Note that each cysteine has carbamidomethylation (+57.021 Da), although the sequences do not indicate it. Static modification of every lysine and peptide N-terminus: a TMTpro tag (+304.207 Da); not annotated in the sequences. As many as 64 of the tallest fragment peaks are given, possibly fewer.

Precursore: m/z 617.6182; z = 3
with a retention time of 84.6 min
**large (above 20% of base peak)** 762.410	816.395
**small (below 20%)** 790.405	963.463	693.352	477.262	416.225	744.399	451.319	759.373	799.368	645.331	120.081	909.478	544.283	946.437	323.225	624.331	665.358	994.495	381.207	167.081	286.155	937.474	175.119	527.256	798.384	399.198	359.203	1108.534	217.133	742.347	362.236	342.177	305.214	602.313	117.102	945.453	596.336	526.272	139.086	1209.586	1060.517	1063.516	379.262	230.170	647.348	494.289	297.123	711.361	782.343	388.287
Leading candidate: GDFS[Phospho]PFGNTQGPSR
Estimated probability: 0.99
Close rivals: none
Mods: phosphorylation on S4; Chemical formula: C71[13C]7H117N20[15N]2O28P; Share of listed intensity explained: 56%; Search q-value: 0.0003; Stretches of unproven order: P12-S13
Ions assigned:
  120.08 immonium F
  175.12 y1
  305.21 intact tag
  342.18 y3-NH3
  359.20 y3
  362.24 b1
  399.20 y4-NH3
  416.23 y4
  477.26 b2
  526.27 y5-H2O
  527.26 y5-NH3
  544.28 y5
  596.34 a3
  624.33 b3
  645.33 y6
  693.35 b4-H3PO4
  742.35 y7-NH3
  759.37 y7
  790.41 b5-H3PO4
  798.38 y8-H2O
  799.37 y8-NH3
  816.40 y8
  937.47 b6-H3PO4
  945.45 y9-H2O
  946.44 y9-NH3
  963.46 y9
  994.50 b7-H3PO4
  1060.52 y10
  1108.53 b8-H3PO4
  1209.59 b9-H3PO4

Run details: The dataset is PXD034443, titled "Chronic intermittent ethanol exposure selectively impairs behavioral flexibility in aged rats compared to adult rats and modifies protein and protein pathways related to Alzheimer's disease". Organism of origin: Rattus norvegicus. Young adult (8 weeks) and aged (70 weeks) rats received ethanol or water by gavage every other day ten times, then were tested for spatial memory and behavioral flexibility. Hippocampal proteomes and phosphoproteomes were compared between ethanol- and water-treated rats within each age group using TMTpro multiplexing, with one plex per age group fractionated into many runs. Sample conditions: material: hippocampus; time: young adult (8 weeks old at start); extract: phosphopeptide enrichment; tmt mix: ethanol gavage and water gavage rats; fraction: 3. The enzyme used for digestion was trypsin. Data acquired on Q Exactive HF.